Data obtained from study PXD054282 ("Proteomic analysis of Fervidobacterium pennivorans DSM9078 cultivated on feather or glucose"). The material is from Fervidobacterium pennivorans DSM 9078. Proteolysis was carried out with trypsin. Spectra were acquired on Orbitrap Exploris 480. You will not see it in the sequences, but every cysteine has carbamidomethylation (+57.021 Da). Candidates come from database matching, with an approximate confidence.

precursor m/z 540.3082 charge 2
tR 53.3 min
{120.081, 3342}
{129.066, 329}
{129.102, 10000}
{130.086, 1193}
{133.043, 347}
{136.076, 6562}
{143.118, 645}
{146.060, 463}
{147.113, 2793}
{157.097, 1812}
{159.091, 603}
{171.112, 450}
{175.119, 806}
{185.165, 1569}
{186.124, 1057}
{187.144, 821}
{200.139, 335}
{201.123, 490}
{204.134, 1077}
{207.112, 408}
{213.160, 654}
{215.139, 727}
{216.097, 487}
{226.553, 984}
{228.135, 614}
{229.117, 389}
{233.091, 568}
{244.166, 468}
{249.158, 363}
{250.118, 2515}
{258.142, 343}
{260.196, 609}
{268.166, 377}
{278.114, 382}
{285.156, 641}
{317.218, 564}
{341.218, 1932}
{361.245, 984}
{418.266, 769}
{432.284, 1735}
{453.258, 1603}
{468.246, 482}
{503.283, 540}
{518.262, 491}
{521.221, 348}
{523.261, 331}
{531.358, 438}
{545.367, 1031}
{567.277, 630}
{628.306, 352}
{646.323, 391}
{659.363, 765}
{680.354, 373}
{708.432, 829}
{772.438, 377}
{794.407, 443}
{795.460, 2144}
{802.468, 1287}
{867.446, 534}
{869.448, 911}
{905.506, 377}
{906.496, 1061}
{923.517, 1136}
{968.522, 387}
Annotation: 129.10 a(2), 130.09 y(1)-NH3, 136.08 imm. Y, 147.11 y(1), 157.10 b(2), 187.14 internal TI-CO, 200.14 internal VQ-CO, 215.14 internal TI, 216.10 internal QS, 228.14 internal VQ, 260.20 y(2), 285.16 b(3), 361.25 y(3), 432.28 y(4), 453.26 y(8)-H2O^2+, 503.28 y(9)-NH3^2+, 545.37 y(5), 708.43 y(6), 795.46 y(7), 905.51 y(8)-H2O, 906.50 y(8)-NH3, 923.52 y(8)
Best match: GVQSYIATIK
Confidence in the match: 99%
Other contenders: none
PTMs: none | Precursor error: -0.4 ppm | Protein match: DNA polymerase I (polA, H9UAM5) | Protein positions: 769-778 | Precursor neutral mass: 1078.602 Da | Stretches of unproven order: G1-V2